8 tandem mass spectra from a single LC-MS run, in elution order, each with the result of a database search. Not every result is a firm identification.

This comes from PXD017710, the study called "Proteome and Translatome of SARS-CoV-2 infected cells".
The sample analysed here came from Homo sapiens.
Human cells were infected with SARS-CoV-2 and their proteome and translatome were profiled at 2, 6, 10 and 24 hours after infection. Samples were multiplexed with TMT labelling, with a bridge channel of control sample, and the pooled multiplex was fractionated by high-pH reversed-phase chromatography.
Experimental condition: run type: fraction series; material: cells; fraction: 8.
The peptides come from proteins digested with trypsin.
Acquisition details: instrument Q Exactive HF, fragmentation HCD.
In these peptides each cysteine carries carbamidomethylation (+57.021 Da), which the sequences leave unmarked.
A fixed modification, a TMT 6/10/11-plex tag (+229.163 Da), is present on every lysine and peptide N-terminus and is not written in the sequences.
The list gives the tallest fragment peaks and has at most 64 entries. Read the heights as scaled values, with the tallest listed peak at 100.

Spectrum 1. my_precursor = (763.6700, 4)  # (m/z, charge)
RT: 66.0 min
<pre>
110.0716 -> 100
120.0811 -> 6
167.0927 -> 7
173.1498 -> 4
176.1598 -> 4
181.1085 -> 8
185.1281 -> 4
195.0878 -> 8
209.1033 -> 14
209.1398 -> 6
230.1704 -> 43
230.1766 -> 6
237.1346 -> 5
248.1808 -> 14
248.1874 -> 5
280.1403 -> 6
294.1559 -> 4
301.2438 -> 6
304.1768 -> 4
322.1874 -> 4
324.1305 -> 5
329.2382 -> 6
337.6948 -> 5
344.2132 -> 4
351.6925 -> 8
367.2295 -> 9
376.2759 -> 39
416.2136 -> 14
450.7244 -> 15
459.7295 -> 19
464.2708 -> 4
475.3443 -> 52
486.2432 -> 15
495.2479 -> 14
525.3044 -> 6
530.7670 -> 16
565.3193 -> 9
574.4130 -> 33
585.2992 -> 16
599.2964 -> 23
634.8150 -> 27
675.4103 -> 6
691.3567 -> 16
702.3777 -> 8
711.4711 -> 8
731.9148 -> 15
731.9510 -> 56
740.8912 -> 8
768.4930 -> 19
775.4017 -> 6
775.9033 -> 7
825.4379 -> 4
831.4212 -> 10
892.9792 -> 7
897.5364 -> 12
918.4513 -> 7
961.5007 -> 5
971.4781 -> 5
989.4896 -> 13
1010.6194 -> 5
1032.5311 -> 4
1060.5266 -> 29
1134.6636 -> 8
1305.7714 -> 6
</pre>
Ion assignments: imm. H (110.0716), imm. F (120.0811), internal-GH-CO (167.0927), internal-AH-CO (181.1085), internal-AI (185.1281), internal-GH (195.0878), internal-AH (209.1033), internal-HV-CO (209.1398), whole tag (230.1704), internal-HV (237.1346), internal-AAH (280.1403), internal-GHV (294.1559), internal-HAI (322.1874), internal-EGH (324.1305), b4++ (351.6925), y1+ (376.2759), b5++ (416.2136), b6-H2O++ (450.7244), b6++ (459.7295), b2+ (464.2708), y2+ (475.3443), b7-H2O++ (486.2432), b7++ (495.2479), b8++ (530.7670), b3+ (565.3193), y3+ (574.4130), b9++ (599.2964), b10++ (634.8150), b11++ (691.3567), b4+ (702.3777), y4+ (711.4711), b12++ (740.8912), y5+ (768.4930), b13-H2O++ (775.4017), b13-H2O++ isotope (775.9033), b5+ (831.4212), y6+ (897.5364), b6+ (918.4513), a7+ (961.5007), b7-H2O+ (971.4781), b7+ (989.4896), y7+ (1010.6194), a8+ (1032.5311), b8+ (1060.5266)
First choice: FSTHESAAHAIVSVNGTTIEGHVVK at M+2
How sure: 0.98
PTMs: only the fixed ones | Formula: C129[13C]8H219N35[15N]2O41 | Bonds covered: 18 of 24 | Protein's organism: Homo sapiens

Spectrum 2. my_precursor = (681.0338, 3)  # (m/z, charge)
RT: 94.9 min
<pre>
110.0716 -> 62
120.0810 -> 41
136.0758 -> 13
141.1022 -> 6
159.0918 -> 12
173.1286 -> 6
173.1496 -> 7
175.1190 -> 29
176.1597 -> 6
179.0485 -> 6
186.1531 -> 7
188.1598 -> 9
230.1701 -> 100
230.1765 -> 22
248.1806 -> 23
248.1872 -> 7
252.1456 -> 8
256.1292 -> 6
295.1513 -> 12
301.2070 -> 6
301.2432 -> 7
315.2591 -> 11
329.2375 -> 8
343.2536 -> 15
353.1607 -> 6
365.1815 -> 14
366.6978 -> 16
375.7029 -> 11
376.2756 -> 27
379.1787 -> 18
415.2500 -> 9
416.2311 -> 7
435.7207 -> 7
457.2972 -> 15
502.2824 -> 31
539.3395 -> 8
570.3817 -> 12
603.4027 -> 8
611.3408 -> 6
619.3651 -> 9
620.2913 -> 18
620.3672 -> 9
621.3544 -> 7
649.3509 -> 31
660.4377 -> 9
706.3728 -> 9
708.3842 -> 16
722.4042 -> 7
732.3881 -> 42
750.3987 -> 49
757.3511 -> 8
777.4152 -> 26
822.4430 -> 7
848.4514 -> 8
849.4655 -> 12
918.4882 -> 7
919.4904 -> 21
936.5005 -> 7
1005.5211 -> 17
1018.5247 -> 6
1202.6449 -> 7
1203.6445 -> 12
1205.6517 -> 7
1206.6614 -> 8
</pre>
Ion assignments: imm. H (110.0716), imm. F (120.0810), imm. W (159.0918), y1+ (175.1190), whole tag (230.1701), y2-NH3+ (295.1513), b1+ (301.2070), internal-PS(-h2o)W (353.1607), b2+ (415.2500), b3+ (502.2824), y4+ (611.3408), a4+ (621.3544), b4+ (649.3509), a5+ (722.4042), b5-H2O+ (732.3881), b5+ (750.3987), y6+ (777.4152), y7+ (848.4514), b6+ (849.4655), b7-H2O+ (918.4882), y8+ (919.4904), b7+ (936.5005), b8-H2O+ (1005.5211)
First choice: ANSFTVSSVAAPS(-h2o)WLHR
How sure: 0.85
PTMs: dehydration on S13 | Formula: C90[13C]4H142N25[15N]O25 | Error: +2.5 ppm | Bonds covered: 12 of 16 | Protein's organism: Homo sapiens

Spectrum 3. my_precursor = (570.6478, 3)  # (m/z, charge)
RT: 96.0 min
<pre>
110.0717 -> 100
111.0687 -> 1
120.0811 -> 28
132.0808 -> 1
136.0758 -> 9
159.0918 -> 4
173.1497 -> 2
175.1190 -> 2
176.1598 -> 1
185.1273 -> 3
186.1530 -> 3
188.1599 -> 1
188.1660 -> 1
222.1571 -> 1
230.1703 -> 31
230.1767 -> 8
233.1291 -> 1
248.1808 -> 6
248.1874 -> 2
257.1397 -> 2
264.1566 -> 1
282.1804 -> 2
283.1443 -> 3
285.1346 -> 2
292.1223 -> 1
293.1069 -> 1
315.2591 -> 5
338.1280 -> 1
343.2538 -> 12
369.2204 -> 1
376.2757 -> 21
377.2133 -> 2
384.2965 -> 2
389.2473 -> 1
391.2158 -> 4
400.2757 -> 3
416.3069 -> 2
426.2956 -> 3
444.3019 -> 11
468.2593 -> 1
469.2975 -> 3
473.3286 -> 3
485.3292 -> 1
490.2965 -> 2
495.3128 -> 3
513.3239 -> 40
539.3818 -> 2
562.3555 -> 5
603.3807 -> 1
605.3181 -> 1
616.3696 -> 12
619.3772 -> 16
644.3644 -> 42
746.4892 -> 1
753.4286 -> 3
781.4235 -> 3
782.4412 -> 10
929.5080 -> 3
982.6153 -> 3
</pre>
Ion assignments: imm. H (110.0717), imm. F (120.0811), imm. Y (136.0758), imm. W (159.0918), whole tag (230.1703), internal-HF-CO (257.1397), internal-HF (285.1346), a1+ (315.2591), internal-S(-h2o)MH (338.1280), b1+ (343.2538), y1+ (376.2757), b5++ (391.2158), a2+ (416.3069), b2-H2O+ (426.2956), b2+ (444.3019), a3+ (485.3292), b3-H2O+ (495.3128), b3+ (513.3239), y2+ (562.3555), a4+ (616.3696), y3+ (619.3772), b4+ (644.3644), a5+ (753.4286), b5+ (781.4235), y4+ (782.4412), y5+ (929.5080)
First choice: LTS(-h2o)MHFYGWK
How sure: 0.90
PTMs: dehydration on S3 | Formula: C77[13C]8H122N16[15N]2O17S | Error: +3.0 ppm | Bonds covered: 9 of 9 | Protein's organism: Homo sapiens

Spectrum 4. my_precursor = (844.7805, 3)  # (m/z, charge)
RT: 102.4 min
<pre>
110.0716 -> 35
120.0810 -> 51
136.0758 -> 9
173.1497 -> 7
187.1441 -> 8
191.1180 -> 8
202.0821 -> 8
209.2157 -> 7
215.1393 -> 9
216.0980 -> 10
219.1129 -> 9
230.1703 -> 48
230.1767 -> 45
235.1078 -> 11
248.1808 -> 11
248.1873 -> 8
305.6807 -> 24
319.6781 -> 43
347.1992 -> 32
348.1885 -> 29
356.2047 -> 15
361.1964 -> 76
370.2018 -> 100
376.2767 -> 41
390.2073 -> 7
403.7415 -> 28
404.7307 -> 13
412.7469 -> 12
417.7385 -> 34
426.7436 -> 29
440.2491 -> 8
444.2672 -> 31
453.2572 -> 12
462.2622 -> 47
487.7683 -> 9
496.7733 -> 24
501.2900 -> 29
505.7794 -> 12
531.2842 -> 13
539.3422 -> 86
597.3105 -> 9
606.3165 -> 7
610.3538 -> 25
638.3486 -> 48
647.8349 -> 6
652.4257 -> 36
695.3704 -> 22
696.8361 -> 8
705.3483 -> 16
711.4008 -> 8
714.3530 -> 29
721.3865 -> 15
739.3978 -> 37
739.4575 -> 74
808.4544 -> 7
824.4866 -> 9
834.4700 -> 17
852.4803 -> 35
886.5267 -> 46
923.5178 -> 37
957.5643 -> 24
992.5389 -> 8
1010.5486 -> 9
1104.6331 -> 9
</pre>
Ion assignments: imm. F (120.0810), imm. Y (136.0758), y4-H2O++ (347.1992), y4++ (356.2047), y1+ (376.2767), y5++ (404.7307), y7-H2O++ (487.7683), y7++ (496.7733), y2+ (539.3422), y9++ (610.3538), b11-H2O++ (647.8349), y4+ (711.4008), y5+ (808.4544), y7+ (992.5389)
First choice: FSTTTSSSGRARAPSPGDYK at M+1
How sure: 0.50

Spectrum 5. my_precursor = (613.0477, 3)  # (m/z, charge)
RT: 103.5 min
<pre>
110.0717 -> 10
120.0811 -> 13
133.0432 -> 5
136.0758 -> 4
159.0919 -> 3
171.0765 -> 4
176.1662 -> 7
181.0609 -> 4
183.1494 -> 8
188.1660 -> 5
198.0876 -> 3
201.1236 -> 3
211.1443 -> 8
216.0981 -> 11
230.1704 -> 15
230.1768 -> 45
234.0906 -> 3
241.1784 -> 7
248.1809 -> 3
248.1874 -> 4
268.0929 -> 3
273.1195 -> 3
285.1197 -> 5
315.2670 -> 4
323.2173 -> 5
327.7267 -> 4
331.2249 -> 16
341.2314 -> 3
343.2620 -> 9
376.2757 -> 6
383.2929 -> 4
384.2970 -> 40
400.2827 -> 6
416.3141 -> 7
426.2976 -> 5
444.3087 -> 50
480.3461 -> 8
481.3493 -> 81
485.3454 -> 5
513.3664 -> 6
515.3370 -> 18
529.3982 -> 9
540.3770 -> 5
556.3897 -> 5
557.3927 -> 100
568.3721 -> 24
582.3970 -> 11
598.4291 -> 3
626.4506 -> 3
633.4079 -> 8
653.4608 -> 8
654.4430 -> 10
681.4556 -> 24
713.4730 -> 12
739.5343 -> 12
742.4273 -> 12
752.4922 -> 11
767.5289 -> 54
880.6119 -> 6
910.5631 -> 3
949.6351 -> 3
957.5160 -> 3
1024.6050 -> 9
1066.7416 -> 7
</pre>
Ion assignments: imm. F (120.0811), whole tag (230.1704), y5++ (327.7267), y2+ (331.2249), y3-H2O+ (426.2976), y3+ (444.3087), y4+ (557.3927), y5+ (654.4430), y6+ (767.5289)
First choice: M(ox)TKSFLPLIRR at M+1
How sure: 0.35

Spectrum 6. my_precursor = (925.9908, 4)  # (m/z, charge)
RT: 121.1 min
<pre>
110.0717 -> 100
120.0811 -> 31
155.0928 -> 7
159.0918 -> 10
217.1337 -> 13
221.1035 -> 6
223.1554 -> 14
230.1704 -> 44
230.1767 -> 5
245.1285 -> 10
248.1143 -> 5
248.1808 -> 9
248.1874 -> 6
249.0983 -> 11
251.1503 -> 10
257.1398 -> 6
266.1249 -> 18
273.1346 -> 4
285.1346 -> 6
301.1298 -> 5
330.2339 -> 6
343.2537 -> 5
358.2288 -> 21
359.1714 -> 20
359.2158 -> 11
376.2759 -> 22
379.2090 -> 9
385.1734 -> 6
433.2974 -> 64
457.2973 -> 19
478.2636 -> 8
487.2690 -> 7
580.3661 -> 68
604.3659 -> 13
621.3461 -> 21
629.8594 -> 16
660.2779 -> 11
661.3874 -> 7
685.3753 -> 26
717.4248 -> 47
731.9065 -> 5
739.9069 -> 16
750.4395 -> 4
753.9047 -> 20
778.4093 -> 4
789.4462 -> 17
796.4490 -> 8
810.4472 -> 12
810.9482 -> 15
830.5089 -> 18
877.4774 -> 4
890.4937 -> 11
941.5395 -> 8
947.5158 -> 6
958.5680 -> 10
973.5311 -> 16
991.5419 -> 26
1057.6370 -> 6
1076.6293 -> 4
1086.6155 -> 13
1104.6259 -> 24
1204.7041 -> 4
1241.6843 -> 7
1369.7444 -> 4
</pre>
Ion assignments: imm. H (110.0717), imm. F (120.0811), imm. W (159.0918), internal-PF-CO (217.1337), internal-IH-CO (223.1554), whole tag (230.1704), internal-PF (245.1285), internal-IH (251.1503), internal-HF-CO (257.1398), internal-HQ (266.1249), internal-NW-CO (273.1346), internal-HF (285.1346), internal-NW (301.1298), a1+ (330.2339), b1+ (358.2288), internal-PFN (359.1714), y4++ (359.2158), y1+ (376.2759), internal-IHQ (379.2090), y2+ (433.2974), b2+ (457.2973), y3+ (580.3661), b3+ (604.3659), b9++ (621.3461), internal-PFNWD (660.2779), b4+ (661.3874), b10++ (685.3753), y4+ (717.4248), b11++ (753.9047), b5+ (789.4462), b12++ (810.4472), b12++ isotope (810.9482), y5+ (830.5089), b6+ (890.4937), y6-NH3+ (941.5395), y6+ (958.5680), b7-H2O+ (973.5311), b7+ (991.5419), y7+ (1057.6370), a8+ (1076.6293), b8-H2O+ (1086.6155), b8+ (1104.6259), y8+ (1204.7041), b9+ (1241.6843), b10+ (1369.7444)
First choice: QVFGQTTIHQHIPFNWDSEFVQLHFGK at M+2
How sure: 0.99
PTMs: only the fixed ones | Formula: C168[13C]8H254N42[15N]2O44 | Bonds covered: 20 of 26 | Protein's organism: Homo sapiens

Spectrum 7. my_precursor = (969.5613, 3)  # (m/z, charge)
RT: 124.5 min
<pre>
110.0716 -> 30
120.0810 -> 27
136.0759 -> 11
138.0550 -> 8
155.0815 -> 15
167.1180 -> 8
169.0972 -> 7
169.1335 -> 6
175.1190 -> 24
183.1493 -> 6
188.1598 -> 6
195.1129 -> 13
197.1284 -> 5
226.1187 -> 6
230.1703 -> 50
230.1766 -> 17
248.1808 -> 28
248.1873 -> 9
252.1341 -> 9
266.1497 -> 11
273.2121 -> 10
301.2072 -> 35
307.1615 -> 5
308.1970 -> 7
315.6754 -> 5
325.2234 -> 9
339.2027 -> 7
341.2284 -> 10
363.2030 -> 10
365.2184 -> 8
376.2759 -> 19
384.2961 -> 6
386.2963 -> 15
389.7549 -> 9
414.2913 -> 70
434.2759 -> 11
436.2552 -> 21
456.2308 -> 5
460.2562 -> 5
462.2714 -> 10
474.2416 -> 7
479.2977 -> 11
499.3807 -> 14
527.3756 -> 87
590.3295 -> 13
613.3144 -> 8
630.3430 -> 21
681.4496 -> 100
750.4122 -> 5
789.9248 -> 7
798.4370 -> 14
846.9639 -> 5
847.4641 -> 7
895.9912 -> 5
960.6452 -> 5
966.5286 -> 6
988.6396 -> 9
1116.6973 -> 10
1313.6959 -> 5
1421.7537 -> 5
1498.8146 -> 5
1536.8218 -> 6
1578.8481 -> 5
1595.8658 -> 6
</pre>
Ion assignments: imm. Y (136.0759), internal-PG (155.0815), internal-PP-CO (167.1180), internal-PA (169.0972), internal-PV-CO (169.1335), y1+ (175.1190), internal-PP (195.1129), internal-PV (197.1284), internal-QP (226.1187), whole tag (230.1703), internal-PGP (252.1341), internal-PPA (266.1497), a1+ (273.2121), b1+ (301.2072), y6-NH3++ (307.1615), internal-PPL (308.1970), y6++ (315.6754), internal-PLQ (339.2027), internal-PPPA (363.2030), internal-LPGP (365.2184), a2+ (386.2963), b2+ (414.2913), internal-PPLQ (436.2552), internal-PPPPA (460.2562), internal-PGPPL (462.2714), a3+ (499.3807), b3+ (527.3756), internal-PGPPLQ (590.3295), y6-NH3+ (613.3144), y6+ (630.3430), b5+ (681.4496), y15-NH3++ (789.9248), y15++ (798.4370), y16++ (846.9639), y16++ isotope (847.4641), a8+ (960.6452), b8+ (988.6396), b9+ (1116.6973), y12-NH3+ (1313.6959), y14+ (1498.8146), y15-NH3+ (1578.8481), y15+ (1595.8658)
First choice: ALLPGPPLQPPPPAPVLLYDQGGGRR at M+1
How sure: 0.90
PTMs: only the fixed ones | Formula: C132[13C]4H218N35[15N]O34 | Bonds covered: 11 of 25 | Protein's organism: Homo sapiens

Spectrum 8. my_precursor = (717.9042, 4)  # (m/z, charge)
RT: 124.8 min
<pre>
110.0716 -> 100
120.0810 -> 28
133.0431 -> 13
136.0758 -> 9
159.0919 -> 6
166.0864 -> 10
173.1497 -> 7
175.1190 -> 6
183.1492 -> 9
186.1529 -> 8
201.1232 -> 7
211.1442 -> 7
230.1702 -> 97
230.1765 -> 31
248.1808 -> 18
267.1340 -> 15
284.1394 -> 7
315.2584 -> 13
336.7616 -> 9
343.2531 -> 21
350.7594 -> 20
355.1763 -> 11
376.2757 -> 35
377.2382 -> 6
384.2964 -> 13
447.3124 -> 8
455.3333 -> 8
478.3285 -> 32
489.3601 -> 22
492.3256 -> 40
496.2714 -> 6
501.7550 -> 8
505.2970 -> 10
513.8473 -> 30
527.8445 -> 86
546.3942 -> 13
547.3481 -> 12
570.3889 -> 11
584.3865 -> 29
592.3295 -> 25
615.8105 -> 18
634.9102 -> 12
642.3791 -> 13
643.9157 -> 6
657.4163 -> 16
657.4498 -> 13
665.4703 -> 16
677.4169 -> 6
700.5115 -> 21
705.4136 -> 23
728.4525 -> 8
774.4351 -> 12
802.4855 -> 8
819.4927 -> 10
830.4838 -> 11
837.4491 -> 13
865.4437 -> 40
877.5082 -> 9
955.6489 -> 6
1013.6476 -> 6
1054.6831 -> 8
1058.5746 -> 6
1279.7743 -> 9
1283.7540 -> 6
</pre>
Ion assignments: imm. H (110.0716), imm. F (120.0810), imm. C(cam) (133.0431), whole tag (230.1702), y1+ (376.2757), b1+ (377.2382), y2+ (489.3601), b6++ (501.7550), b2+ (505.2970), b3+ (592.3295), b8++ (615.8105), y9++ (642.3791), a4+ (677.4169), b4+ (705.4136), y12++ (819.4927), y5+ (830.4838), a5+ (837.4491), b5+ (865.4437), y9+ (1283.7540)
First choice: FQSLCHLDLQLPSLRPEDLK at M+1
How sure: 0.99
PTMs: only the fixed ones | Formula: C123[13C]8H213N31[15N]2O36S | Bonds covered: 11 of 19 | Protein's organism: Homo sapiens